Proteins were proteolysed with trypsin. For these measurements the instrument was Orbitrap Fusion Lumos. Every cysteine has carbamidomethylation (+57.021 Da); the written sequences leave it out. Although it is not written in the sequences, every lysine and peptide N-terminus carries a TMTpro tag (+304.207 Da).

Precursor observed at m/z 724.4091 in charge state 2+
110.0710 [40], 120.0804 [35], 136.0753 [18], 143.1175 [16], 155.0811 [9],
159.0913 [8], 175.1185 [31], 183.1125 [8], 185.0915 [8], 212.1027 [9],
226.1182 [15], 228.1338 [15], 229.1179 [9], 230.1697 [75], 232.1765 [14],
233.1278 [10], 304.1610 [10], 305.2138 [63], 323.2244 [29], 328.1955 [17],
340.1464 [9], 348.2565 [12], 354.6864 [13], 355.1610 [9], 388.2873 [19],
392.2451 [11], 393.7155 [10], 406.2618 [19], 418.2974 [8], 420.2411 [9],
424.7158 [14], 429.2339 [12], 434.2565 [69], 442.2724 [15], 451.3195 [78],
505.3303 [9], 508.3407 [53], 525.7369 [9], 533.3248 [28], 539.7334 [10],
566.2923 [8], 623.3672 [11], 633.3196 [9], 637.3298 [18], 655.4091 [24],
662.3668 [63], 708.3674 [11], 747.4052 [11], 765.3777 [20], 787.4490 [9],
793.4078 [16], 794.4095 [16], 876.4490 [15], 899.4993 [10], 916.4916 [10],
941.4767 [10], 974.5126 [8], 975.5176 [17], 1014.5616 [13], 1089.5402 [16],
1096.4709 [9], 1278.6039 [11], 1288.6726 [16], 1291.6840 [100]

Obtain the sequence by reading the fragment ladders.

Since the precursor at m/z 724.4091 has charge 2+, its neutral mass is 1446.804 Da.

y-ion ladder, read starting at the C-terminus, from H2O plus a proton (19.018):
y1 451.3195: +432.3017 = K(+304.21)
y2 508.3407: +57.0212 = G
y3 655.4091: +147.0684 = F
y? 1014.5616: +359.1525 = residues not identified by this step
Subtract the last y ion from the whole peptide (MH+): 433.25 = E with the terminal +304.21

b ions read from the N-terminal end; the starting point is a proton (1.007):
b1 434.2565: +433.2492 = E with the terminal +304.21
b2 533.3248: +99.0683 = V
b3 662.3668: +129.0420 = E
b4 793.4078: +131.0410 = M
Delta mass, final b ion to full peptide (MH+ minus water): 636.39 = residues not identified by this step

Matched peptide: EVEMFGK. Calculated mass: 1446.804 Da.

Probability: 99%
Peak identities:
120.0804 imm(F)
305.2138 whole tag
406.2618 a1
434.2565 b1
451.3195 y1
505.3303 a2
508.3407 y2
533.3248 b2
655.4091 y3
662.3668 b3
793.4078 b4
794.4095 b4 iso1
1014.5616 y6